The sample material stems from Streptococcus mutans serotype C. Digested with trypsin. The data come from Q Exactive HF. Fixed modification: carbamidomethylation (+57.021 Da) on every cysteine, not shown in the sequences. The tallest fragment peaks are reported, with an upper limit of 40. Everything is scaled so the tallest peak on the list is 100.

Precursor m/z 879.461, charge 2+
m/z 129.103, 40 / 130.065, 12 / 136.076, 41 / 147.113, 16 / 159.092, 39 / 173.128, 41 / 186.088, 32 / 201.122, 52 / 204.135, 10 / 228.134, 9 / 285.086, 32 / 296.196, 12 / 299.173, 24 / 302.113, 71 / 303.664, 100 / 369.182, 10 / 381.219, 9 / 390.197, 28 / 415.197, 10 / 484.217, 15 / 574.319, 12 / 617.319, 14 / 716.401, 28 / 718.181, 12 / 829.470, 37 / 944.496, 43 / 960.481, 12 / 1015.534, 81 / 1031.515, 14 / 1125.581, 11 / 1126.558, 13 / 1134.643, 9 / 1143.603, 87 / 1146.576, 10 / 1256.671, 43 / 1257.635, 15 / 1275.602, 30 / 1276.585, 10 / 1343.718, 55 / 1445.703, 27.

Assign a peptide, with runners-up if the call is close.
1) WDISIQADLVEEIAR (0.99)

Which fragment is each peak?
y(5) at 617.319, y(6) at 716.401, y(7) at 829.470, y(8) at 944.496, y(9) at 1015.534, y(10) at 1143.603, y(11) at 1256.671, y(12) at 1343.718, b(2) at 302.113, b(3) at 415.197, y(10)-H2O at 1125.581, y(10)-NH3 at 1126.558, b(4)-H2O at 484.217, internal IS-CO at 173.128, internal IS at 201.122, imm(W) at 159.092